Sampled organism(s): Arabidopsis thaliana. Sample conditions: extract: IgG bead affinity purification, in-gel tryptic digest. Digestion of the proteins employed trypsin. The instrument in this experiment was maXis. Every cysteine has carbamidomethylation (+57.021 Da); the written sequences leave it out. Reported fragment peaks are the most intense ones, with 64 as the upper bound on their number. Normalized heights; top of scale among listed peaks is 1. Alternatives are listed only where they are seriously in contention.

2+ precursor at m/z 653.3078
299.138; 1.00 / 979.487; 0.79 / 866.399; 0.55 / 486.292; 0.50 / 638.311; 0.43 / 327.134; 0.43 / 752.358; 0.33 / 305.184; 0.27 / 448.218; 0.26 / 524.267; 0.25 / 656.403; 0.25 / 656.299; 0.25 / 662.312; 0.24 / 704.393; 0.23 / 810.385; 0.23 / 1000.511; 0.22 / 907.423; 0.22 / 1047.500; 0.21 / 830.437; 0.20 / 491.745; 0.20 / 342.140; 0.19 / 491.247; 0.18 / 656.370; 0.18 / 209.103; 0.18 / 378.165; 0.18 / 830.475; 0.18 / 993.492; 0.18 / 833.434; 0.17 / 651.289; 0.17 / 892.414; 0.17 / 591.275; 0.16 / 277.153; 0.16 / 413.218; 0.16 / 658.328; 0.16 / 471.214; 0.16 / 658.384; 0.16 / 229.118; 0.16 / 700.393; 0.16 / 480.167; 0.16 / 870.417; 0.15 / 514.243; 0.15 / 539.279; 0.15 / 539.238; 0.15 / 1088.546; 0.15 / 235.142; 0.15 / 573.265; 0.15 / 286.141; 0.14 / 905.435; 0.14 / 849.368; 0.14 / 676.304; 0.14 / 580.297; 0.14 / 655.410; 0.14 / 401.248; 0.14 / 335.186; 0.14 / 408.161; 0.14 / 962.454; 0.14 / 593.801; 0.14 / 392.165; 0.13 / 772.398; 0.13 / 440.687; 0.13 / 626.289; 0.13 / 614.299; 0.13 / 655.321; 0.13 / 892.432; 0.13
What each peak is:
m/z 299.14: a2+
m/z 979.49: y9+
m/z 866.40: y8+
m/z 638.31: y6+
m/z 327.13: b2+
m/z 752.36: y7+
m/z 305.18: y3+
m/z 491.25: y5+
m/z 849.37: y8-NH3+
m/z 962.45: y9-NH3+
Best candidate: YYLNNFADGTK
Confidence: 99%
Could also be: none
Mods: none
Elemental formula: C60H84N14O19
Backbone bonds with an ion: 6 of 10
Stretches of unproven order: A7-D8, G9-K11